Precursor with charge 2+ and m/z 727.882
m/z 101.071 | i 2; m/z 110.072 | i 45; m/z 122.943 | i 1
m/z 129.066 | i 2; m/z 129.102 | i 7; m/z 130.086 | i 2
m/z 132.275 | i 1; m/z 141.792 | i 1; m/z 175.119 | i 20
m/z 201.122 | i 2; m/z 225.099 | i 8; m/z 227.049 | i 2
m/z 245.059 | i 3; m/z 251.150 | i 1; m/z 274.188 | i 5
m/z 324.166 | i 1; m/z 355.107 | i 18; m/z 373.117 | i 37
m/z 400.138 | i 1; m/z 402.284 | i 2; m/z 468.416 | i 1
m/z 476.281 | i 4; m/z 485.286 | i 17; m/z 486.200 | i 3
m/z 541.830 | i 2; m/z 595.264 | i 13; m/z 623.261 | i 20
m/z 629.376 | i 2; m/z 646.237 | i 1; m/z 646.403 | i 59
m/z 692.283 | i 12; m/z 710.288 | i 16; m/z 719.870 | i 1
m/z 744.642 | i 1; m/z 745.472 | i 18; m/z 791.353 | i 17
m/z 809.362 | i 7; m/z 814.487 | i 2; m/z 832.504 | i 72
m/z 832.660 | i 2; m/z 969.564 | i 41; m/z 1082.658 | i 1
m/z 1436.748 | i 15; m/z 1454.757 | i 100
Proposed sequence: C[Pyro-carbamidomethyl]TQLHSVPFKVR
ID confidence: 75%
Neutral mass: 1453.749 Da
Identified fragments:
m/z 101.071 | i 2 | id imm(Q); m/z 110.072 | i 45 | id imm(H); m/z 122.943 | i 1 | id unknown
m/z 129.066 | i 2 | id unknown; m/z 129.102 | i 7 | id unknown; m/z 130.086 | i 2 | id unknown
m/z 132.275 | i 1 | id unknown; m/z 141.792 | i 1 | id unknown; m/z 175.119 | i 20 | id y1
m/z 201.122 | i 2 | id unknown; m/z 225.099 | i 8 | id int(HS); m/z 227.049 | i 2 | id b2-H2O
m/z 245.059 | i 3 | id b2; m/z 251.150 | i 1 | id int(LH); m/z 274.188 | i 5 | id y2
m/z 324.166 | i 1 | id int(HSV); m/z 355.107 | i 18 | id b3-H2O; m/z 373.117 | i 37 | id b3
m/z 400.138 | i 1 | id unknown; m/z 402.284 | i 2 | id y3; m/z 468.416 | i 1 | id unknown
m/z 476.281 | i 4 | id y8-H2O²⁺; m/z 485.286 | i 17 | id y8²⁺; m/z 486.200 | i 3 | id b4
m/z 541.830 | i 2 | id y9²⁺; m/z 595.264 | i 13 | id a5; m/z 623.261 | i 20 | id b5
m/z 629.376 | i 2 | id y5-NH3; m/z 646.237 | i 1 | id unknown; m/z 646.403 | i 59 | id y5
m/z 692.283 | i 12 | id b6-H2O; m/z 710.288 | i 16 | id b6; m/z 719.870 | i 1 | id unknown
m/z 744.642 | i 1 | id unknown; m/z 745.472 | i 18 | id y6; m/z 791.353 | i 17 | id b7-H2O
m/z 809.362 | i 7 | id b7; m/z 814.487 | i 2 | id y7-H2O; m/z 832.504 | i 72 | id y7
m/z 832.660 | i 2 | id unknown; m/z 969.564 | i 41 | id y8; m/z 1082.658 | i 1 | id y9
m/z 1436.748 | i 15 | id unknown; m/z 1454.757 | i 100 | id precursor

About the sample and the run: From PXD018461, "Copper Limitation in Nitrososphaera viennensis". The material is from Nitrososphaera viennensis EN76. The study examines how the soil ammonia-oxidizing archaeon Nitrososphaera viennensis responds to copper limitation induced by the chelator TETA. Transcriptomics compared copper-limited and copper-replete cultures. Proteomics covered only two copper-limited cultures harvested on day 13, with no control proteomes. Sample conditions: strain: EN76; material: cells; treatment: copper limitation (TETA chelator); time: 13 days; extract: TRIzol protein extract. The protease here was trypsin. Mass spectrometer: Q Exactive Plus. Peaks come from MaxQuant's processed lists, in which most multiply charged fragments are given as 1+.